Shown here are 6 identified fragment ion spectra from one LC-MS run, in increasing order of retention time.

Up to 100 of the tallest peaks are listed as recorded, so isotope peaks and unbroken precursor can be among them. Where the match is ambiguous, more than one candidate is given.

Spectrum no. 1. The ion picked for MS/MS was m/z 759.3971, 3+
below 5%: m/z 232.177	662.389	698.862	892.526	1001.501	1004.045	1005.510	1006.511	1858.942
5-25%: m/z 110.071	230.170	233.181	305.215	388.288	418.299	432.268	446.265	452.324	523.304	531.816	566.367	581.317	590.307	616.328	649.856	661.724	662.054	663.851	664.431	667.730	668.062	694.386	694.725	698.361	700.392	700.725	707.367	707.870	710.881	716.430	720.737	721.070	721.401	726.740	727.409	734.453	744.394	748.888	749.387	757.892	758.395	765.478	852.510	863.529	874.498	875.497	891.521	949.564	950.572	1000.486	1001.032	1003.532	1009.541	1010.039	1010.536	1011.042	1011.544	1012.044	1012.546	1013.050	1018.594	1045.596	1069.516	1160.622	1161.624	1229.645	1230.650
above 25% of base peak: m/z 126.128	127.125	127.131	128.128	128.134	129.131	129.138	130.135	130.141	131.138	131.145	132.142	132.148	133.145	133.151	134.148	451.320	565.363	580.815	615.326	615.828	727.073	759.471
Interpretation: (tmtpro)-LRESTPGDS(ph)PSTVNK(tmtpro) [99%]
Modifications: a TMTpro tag on the N-terminus, phosphorylation on S9 and a TMTpro tag on K15 | Molecular formula: C81[13C]14H161N22[15N]4O35P | Theoretical neutral mass: 2275.1706 Da | Matched intensity: 78% | Measured neutral mass: 2275.169 Da | Order taken from the database: R2-T5, P6-G7
Assignments: 126.13 reporter ion, 127.13 reporter ion, 127.13 reporter ion, 128.13 reporter ion, 128.13 reporter ion, 129.13 reporter ion, 129.14 reporter ion, 130.14 reporter ion, 130.14 reporter ion, 131.14 reporter ion, 131.15 reporter ion, 132.14 reporter ion, 132.15 reporter ion, 133.15 reporter ion, 133.15 reporter ion, 134.15 reporter ion, 305.22 whole tag, 418.30 b1, 446.27 b5++, 451.32 y1, 452.32 y1 iso1, 523.30 b7++, 565.36 y2, 566.37 y2 iso1, 580.82 b8++, 581.32 b8++ iso1, 615.33 b9-H3PO4++, 615.83 b9-H3PO4++ iso1, 616.33 b9-H3PO4++ iso2, 663.85 b10-H3PO4++, 664.43 y3, 707.37 b11-H3PO4++, 707.87 b11-H3PO4++ iso1, 726.74 precursor-H3PO4+++, 727.07 precursor-H3PO4+++ iso1, 727.41 precursor-H3PO4+++ iso2, 765.48 y4, 852.51 y5, 863.53 a5, 874.50 b5-NH3, 875.50 b5-NH3 iso1, 891.52 b5, 892.53 b5 iso1, 949.56 y6, 950.57 y6 iso1, 1018.59 y7-H3PO4, 1045.60 b7, 1160.62 b8, 1161.62 b8 iso1, 1229.65 b9-H3PO4, 1230.65 b9-H3PO4 iso1

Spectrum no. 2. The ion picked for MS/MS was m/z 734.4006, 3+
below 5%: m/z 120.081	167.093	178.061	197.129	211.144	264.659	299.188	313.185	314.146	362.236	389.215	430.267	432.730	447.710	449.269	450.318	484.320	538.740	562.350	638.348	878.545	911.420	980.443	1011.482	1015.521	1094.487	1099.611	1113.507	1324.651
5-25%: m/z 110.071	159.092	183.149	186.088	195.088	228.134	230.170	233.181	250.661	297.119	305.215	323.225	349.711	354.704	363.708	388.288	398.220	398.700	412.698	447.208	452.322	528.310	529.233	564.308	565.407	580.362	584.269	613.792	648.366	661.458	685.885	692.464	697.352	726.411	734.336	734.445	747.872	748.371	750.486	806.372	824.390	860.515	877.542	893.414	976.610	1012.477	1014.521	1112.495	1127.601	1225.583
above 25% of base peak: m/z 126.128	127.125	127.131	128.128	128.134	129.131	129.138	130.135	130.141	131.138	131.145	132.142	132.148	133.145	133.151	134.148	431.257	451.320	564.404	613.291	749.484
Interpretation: (tmtpro)-GS(ph)PPTSSNIVQGQIK(tmtpro) [99%]
Modifications: a TMTpro tag on the N-terminus, phosphorylation on S2 and a TMTpro tag on K15 | Molecular formula: C80[13C]14H160N21[15N]4O32P | Theoretical neutral mass: 2200.1750 Da | Matched intensity: 74% | Measured neutral mass: 2200.180 Da | Order taken from the database: P3-T5, S7-N8
Assignments: 126.13 reporter ion, 127.13 reporter ion, 127.13 reporter ion, 128.13 reporter ion, 128.13 reporter ion, 129.13 reporter ion, 129.14 reporter ion, 130.14 reporter ion, 130.14 reporter ion, 131.14 reporter ion, 131.15 reporter ion, 132.14 reporter ion, 132.15 reporter ion, 133.15 reporter ion, 133.15 reporter ion, 134.15 reporter ion, 186.09 int. QG, 228.13 int. NI, 305.22 whole tag, 314.15 int. QGQ, 362.24 b1, 431.26 b2-H3PO4, 451.32 y1, 452.32 y1 iso1, 528.31 b3-H3PO4, 529.23 b2, 564.40 y2, 565.41 y2 iso1, 584.27 int. PPTSSN, 692.46 y3, 726.41 b5-H3PO4, 749.48 y4, 750.49 y4 iso1, 806.37 b5-H2O, 824.39 b5, 860.52 y5-NH3, 877.54 y5, 878.55 y5 iso1, 893.41 b6-H2O, 911.42 b6, 976.61 y6, 980.44 b7-H2O, 1014.52 b8-H3PO4, 1015.52 b8-H3PO4 iso1, 1094.49 b8-H2O, 1112.50 b8, 1113.51 b8 iso1, 1127.60 b9-H3PO4, 1225.58 b9, 1324.65 b10

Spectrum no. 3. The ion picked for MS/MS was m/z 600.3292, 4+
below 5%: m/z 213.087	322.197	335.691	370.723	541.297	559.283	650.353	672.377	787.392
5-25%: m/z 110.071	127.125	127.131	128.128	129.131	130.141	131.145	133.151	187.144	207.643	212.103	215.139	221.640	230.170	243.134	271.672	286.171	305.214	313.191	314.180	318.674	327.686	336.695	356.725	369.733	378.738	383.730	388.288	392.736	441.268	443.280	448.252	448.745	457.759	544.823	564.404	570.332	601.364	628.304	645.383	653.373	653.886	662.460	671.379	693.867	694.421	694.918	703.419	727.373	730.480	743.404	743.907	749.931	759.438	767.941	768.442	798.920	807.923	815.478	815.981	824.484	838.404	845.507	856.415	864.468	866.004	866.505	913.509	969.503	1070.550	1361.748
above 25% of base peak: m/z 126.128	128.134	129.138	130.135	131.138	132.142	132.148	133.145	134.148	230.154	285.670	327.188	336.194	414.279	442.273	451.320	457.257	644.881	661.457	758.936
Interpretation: (tmtpro)-HQTLEVSLSRDS(ph)PLK(tmtpro) [90%]
Modifications: a TMTpro tag on the N-terminus, phosphorylation on S12 and a TMTpro tag on K15 | Molecular formula: C89[13C]14H175N24[15N]4O34P | Theoretical neutral mass: 2397.2914 Da | Matched intensity: 79% | Measured neutral mass: 2397.288 Da | Order taken from the database: S7-S12
Assignments: 110.07 imm. H, 126.13 reporter ion, 127.13 reporter ion, 127.13 reporter ion, 128.13 reporter ion, 128.13 reporter ion, 129.13 reporter ion, 129.14 reporter ion, 130.14 reporter ion, 130.14 reporter ion, 131.14 reporter ion, 131.15 reporter ion, 132.14 reporter ion, 132.15 reporter ion, 133.15 reporter ion, 133.15 reporter ion, 134.15 reporter ion, 187.14 int. TL-CO, 215.14 int. TL, 221.64 b1++, 243.13 int. LE, 285.67 b2++, 286.17 b2++ iso1, 305.21 whole tag, 327.19 b3-H2O++, 336.19 b3++, 336.70 b3++ iso1, 383.73 b4-H2O++, 392.74 b4++, 414.28 a1, 442.27 b1, 443.28 b1 iso1, 448.25 b5-H2O++, 448.75 b5-NH3++, 451.32 y1, 457.26 b5++, 457.76 b5++ iso1, 541.30 b7-H2O++, 544.82 y7-H3PO4++, 564.40 y2, 570.33 b2, 644.88 y9-H3PO4++, 645.38 y9-H3PO4++ iso1, 653.37 b3-H2O, 661.46 y3, 662.46 y3 iso1, 671.38 b3, 672.38 b3 iso1, 693.87 y9++, 694.42 y10-H3PO4++, 694.92 y10-H3PO4++ iso1, 730.48 y4-H3PO4, 743.40 y10++, 743.91 y10++ iso1, 758.94 y11-H3PO4++, 759.44 y11-H3PO4++ iso1, 798.92 y11-H2O++, 807.92 y11++, 815.48 y12-H3PO4++, 815.98 y12-H3PO4++ iso1, 845.51 y5-H3PO4, 864.47 y12++, 866.00 y13-H3PO4++, 866.51 y13-H3PO4++ iso1, 913.51 b5

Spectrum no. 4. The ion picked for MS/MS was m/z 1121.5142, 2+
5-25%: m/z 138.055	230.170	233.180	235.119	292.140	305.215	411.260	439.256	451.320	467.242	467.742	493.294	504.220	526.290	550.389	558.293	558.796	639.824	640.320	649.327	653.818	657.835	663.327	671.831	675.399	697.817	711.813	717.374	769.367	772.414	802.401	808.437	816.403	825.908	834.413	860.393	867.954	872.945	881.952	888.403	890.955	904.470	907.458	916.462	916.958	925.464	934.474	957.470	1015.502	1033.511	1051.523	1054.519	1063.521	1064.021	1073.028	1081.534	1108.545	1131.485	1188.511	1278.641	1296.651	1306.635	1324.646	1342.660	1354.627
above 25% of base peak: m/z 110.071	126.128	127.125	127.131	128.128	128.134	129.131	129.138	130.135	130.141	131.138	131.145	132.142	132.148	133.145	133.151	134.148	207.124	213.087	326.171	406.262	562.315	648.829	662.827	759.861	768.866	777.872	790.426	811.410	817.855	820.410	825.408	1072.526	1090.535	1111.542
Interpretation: (tmtpro)-TSS(ph)LDNEGPHPDLLSFE [98%]
Modifications: a TMTpro tag on the N-terminus and phosphorylation on S3 | Molecular formula: C88[13C]7H146N21[15N]2O37P | Theoretical neutral mass: 2241.0163 Da | Matched intensity: 75% | Measured neutral mass: 2241.014 Da | Order taken from the database: S3-D5, N6-E7, P11-D12, L13-E17
Assignments: 110.07 imm. H, 126.13 reporter ion, 127.13 reporter ion, 127.13 reporter ion, 128.13 reporter ion, 128.13 reporter ion, 129.13 reporter ion, 129.14 reporter ion, 130.14 reporter ion, 130.14 reporter ion, 131.14 reporter ion, 131.15 reporter ion, 132.14 reporter ion, 132.15 reporter ion, 133.15 reporter ion, 133.15 reporter ion, 134.15 reporter ion, 207.12 int. PH-CO, 213.09 int. PD, 235.12 int. PH, 292.14 int. GPH, 305.22 whole tag, 326.17 int. PDL, 406.26 b1, 439.26 int. PDLL, 493.29 b2, 526.29 int. PDLLS, 562.32 b3-H3PO4, 662.83 b10-H3PO4++, 663.33 b10-H3PO4++ iso1, 675.40 b4-H3PO4, 711.81 b10++, 768.87 b12-H3PO4++, 769.37 b12-H3PO4++ iso1, 790.43 b5-H3PO4, 802.40 y7-H2O, 817.86 b12++, 820.41 y7, 825.41 b13-H3PO4++, 825.91 b13-H3PO4++ iso1, 881.95 b14-H3PO4++, 888.40 b5, 904.47 b6-H3PO4, 925.46 b15-H3PO4++, 957.47 y8, 1033.51 b7-H3PO4, 1054.52 y9, 1072.53 precursor-H3PO4++, 1073.03 precursor-H3PO4++ iso1, 1090.54 b8-H3PO4, 1111.54 y10, 1131.49 b7, 1188.51 b8, 1324.65 b10-H3PO4, 1354.63 y12

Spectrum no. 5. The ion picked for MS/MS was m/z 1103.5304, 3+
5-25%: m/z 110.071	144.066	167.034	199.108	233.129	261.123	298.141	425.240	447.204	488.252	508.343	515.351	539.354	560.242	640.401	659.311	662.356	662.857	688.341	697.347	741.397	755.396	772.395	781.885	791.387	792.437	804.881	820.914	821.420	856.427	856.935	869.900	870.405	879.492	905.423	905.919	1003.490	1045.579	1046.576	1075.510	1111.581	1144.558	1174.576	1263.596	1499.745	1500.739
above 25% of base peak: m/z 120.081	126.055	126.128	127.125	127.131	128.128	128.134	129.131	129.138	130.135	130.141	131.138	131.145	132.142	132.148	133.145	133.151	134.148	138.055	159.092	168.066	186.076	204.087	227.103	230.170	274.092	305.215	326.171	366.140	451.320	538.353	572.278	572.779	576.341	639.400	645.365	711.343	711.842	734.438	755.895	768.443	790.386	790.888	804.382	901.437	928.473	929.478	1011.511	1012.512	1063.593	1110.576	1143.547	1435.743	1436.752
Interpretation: (tmtpro)-RDS(ph)FIGTPYWMAPEVVM(ox)C(cam)ETSK(tmtpro) [99%]
Modifications: a TMTpro tag on the N-terminus, phosphorylation on S3, oxidation on M17, carbamidomethylation on C18 and a TMTpro tag on K22 | Molecular formula: C131[13C]14H225N30[15N]4O45PS3 | Theoretical neutral mass: 3307.5614 Da | Matched intensity: 74% | Measured neutral mass: 3307.569 Da | Order taken from the database: R1-D2, S3-I5, G6-Y9, P13-V15
Assignments: 120.08 imm. F, 126.13 reporter ion, 127.13 reporter ion, 127.13 reporter ion, 128.13 reporter ion, 128.13 reporter ion, 129.13 reporter ion, 129.14 reporter ion, 130.14 reporter ion, 130.14 reporter ion, 131.14 reporter ion, 131.15 reporter ion, 132.14 reporter ion, 132.15 reporter ion, 133.15 reporter ion, 133.15 reporter ion, 134.15 reporter ion, 159.09 imm. W, 298.14 int. APE, 305.22 whole tag, 326.17 int. PEV, 425.24 int. PEVV, 447.20 int. PYW, 451.32 y1, 538.35 y2, 539.35 y2 iso1, 572.28 b7-H2O++, 572.78 b7-H2O++ iso1, 576.34 b2, 639.40 y3, 640.40 y3 iso1, 645.37 b3-H3PO4, 662.36 b9-H3PO4++, 662.86 b9-H3PO4++ iso1, 711.34 b9++, 711.84 b9++ iso1, 755.40 b10-H3PO4++, 755.90 b10-H3PO4++ iso1, 768.44 y4, 792.44 b4-H3PO4, 804.38 b10++, 804.88 b10++ iso1, 820.91 b11-H3PO4++, 821.42 b11-H3PO4++ iso1, 856.43 b12-H3PO4++, 856.94 b12-H3PO4++ iso1, 869.90 b11++, 870.41 b11++ iso1, 905.42 b12++, 905.92 b12++ iso1, 928.47 y5, 929.48 y5 iso1, 1003.49 b5, 1011.51 y6-CH4SO, 1012.51 y6-CH4SO iso1, 1063.59 b7-H3PO4, 1075.51 y6, 1110.58 y7-CH4SO, 1111.58 y7-CH4SO iso1, 1143.55 b7-H2O, 1144.56 b7-H2O iso1, 1174.58 y7, 1435.74 y10-CH4SO, 1436.75 y10-CH4SO iso1, 1499.75 y10, 1500.74 y10 iso1

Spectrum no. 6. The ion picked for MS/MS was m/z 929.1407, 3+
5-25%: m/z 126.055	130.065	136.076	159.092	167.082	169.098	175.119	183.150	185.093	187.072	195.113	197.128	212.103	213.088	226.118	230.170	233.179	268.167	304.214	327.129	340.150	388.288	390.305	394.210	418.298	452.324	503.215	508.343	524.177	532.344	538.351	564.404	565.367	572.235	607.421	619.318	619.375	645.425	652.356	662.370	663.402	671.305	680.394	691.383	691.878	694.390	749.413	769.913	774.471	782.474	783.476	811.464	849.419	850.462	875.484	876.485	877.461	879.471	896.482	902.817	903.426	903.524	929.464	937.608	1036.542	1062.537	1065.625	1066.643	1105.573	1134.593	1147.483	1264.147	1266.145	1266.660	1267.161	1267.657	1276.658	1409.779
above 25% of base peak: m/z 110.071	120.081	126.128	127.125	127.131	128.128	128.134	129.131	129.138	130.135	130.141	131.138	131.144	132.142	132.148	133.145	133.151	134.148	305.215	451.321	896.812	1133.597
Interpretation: (tmtpro)-LFDS(ph)TIADEGTWTLEDRK(tmtpro) [85%] or (tmtpro)-LFDST(ph)IADEGTWTLEDRK(tmtpro) [15%]
These differ only in where the modification sits.
Modifications: a TMTpro tag on the N-terminus, phosphorylation on S4 and a TMTpro tag on K18 | Molecular formula: C108[13C]14H192N25[15N]4O42P | Theoretical neutral mass: 2784.3868 Da | Matched intensity: 66% | Measured neutral mass: 2784.400 Da | Order taken from the database: S4-D8, G10-W12, T13-D16
Assignments (best match): 120.08 imm. F, 126.13 reporter ion, 127.13 reporter ion, 127.13 reporter ion, 128.13 reporter ion, 128.13 reporter ion, 129.13 reporter ion, 129.14 reporter ion, 130.14 reporter ion, 130.14 reporter ion, 131.14 reporter ion, 131.14 reporter ion, 132.14 reporter ion, 132.15 reporter ion, 133.15 reporter ion, 133.15 reporter ion, 134.15 reporter ion, 159.09 imm. W, 304.21 y2++, 305.22 whole tag, 390.31 a1, 418.30 b1, 451.32 y1, 452.32 y1 iso1, 565.37 b2, 607.42 y2, 680.39 b3, 749.41 b4-H3PO4, 769.91 y10++, 850.46 b5-H3PO4, 896.48 precursor-H3PO4+++, 896.81 precursor-H3PO4+++ iso1, 1065.63 y6, 1409.78 y9

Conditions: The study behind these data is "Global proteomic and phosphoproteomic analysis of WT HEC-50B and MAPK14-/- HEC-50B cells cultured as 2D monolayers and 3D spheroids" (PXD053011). Sample source (organism): Homo sapiens. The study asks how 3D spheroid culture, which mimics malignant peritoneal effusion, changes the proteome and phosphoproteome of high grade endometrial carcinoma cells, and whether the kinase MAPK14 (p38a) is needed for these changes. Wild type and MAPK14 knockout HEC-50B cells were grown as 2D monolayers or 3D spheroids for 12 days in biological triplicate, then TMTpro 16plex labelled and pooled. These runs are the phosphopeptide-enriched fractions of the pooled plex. The proteins had been digested by trypsin. Instrument: Orbitrap Exploris 480, HCD.